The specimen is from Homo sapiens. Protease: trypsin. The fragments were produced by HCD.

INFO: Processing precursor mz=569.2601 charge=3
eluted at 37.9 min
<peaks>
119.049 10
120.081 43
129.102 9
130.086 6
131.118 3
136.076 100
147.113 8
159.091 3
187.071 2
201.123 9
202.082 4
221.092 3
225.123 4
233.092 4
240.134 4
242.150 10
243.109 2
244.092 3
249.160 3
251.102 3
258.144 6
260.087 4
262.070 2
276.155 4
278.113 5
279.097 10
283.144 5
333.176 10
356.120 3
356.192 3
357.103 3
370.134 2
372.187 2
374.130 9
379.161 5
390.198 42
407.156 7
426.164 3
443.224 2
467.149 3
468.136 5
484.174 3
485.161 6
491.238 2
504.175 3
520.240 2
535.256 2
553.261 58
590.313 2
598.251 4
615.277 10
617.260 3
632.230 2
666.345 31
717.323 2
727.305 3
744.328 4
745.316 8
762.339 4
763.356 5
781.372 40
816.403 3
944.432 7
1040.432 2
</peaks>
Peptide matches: {"IQNSGDFYDLYGGEK": "confident"}
PTMs: none
Cleavages seen: 12 of 14
Measured neutral mass: 1704.758 Da
Order not fixed by the main ion series: I1-Q2, G5-D6
Peak identities:
147.11	y1
276.16	y2
333.18	y3
390.20	y4
553.26	y5
666.35	y6
781.37	y7
944.43	y8
242.15	b2
356.19	b3
443.22	b4
615.28	b6
762.34	b7
1040.43	b9
129.10	y1-18
130.09	y1-17
258.14	y2-18
372.19	y4-18
763.36	y7-18
225.12	b2-17
598.25	b6-17
744.33	b7-18
745.32	b7-17
187.07	int GE
202.08	int NS
221.09	int YG
243.11	int QN
244.09	int GGE
251.10	int YD-28
260.09	int SGD
278.11	int YGG
279.10	int YD
374.13	int NSGD
407.16	int SGDF
426.16	int DFY
120.08	immonium F
136.08	immonium Y